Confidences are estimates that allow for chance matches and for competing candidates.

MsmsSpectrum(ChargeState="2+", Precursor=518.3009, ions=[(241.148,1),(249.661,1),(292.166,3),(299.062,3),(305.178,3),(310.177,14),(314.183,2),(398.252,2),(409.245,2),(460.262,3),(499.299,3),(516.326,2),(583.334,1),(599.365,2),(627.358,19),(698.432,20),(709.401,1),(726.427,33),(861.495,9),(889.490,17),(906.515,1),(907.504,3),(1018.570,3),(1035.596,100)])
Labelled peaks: [(310.177, "y2"), (409.245, "y3"), (398.252, "b3"), (499.299, "b4"), (627.358, "b5"), (314.183, "b5(2+)"), (726.427, "b6"), (889.490, "b7"), (292.166, "y2-H2O"), (241.148, "b4-H2O(2+)"), (305.178, "b5-H2O(2+)"), (709.401, "b6-NH3"), (599.365, "a5"), (698.432, "a6"), (861.495, "a7"), (1035.596, "parent")]
Best hit: RLQTQVYK
Confidence in the match: 99%
Molecular formula: C46H78N14O13
Monoisotopic mass: 1034.5873 Da
Intensity explained: 93%
Neutral mass: 1034.587 Da
Order taken from the database: R1-Q3

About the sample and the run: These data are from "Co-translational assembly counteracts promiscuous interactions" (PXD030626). The sample analysed here came from Saccharomyces cerevisiae. Experimental condition: material: affinity pull-down eluate. The digesting enzyme was trypsin. The experiment used Orbitrap Fusion Lumos as its mass spectrometer. The software merged each recognised isotope cluster into one peak at charge 1.